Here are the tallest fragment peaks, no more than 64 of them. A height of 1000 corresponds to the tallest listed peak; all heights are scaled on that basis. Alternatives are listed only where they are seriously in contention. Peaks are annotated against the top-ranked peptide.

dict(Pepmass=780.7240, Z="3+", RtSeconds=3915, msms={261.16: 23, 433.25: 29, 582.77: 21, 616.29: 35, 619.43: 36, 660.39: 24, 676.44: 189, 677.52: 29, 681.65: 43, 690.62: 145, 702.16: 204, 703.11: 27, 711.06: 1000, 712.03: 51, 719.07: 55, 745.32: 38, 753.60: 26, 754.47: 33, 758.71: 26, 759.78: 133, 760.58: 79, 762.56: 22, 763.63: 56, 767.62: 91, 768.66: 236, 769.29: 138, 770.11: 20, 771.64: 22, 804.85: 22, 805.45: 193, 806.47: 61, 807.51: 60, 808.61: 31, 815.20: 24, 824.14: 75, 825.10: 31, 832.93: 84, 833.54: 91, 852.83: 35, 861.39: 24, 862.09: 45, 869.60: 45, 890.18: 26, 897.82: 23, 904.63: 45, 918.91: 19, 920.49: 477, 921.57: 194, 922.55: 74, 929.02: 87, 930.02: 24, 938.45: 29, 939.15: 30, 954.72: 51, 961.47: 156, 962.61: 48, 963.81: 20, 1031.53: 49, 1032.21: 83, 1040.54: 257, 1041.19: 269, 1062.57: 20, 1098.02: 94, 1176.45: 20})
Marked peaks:
y4: 433.25
y6: 619.43
y7: 676.44
y7 M+1: 677.52
b12²⁺: 690.62
y14²⁺: 711.06
b13²⁺: 719.07
b14-H2O²⁺ or b14-NH3²⁺: 759.78
y15²⁺: 767.62
b14²⁺: 768.66
y8: 805.45
y8 M+1: 806.47
b15²⁺: 832.93
b17²⁺: 890.18
y9: 904.63
b8: 920.49
b8 M+1: 921.57
y18²⁺: 938.45
b18²⁺: 954.72
y10: 961.47
y10 M+1: 962.61
y20²⁺ or b20²⁺: 1040.54
y11: 1062.57
b21²⁺: 1098.02
Hits: {"LFGFDKVLPM(ox)NTGVEGGETANK": "high"}
Molecular formula: C103H162N26O34S | Theoretical neutral mass: 2339.1467 Da | Error: +1.5 ppm | Intensity explained: 64% | Cleavages seen: 12 of 21 | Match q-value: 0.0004 | Order not shown by the fragments: L1-F4, D5-V7, P9-N11, T19-N21

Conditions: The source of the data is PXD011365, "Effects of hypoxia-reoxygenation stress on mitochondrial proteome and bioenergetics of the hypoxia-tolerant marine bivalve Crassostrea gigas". The sample derives from Magallana gigas. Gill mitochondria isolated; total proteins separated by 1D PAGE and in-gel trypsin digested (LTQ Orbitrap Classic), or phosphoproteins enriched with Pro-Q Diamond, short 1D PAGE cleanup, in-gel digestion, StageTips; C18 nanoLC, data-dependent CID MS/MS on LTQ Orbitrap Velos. Sample conditions: material: gill mitochondria. Proteolysis: trypsin. How were the ions fragmented? By CID. Low-resolution MS/MS; allow 0.5 m/z on fragment masses.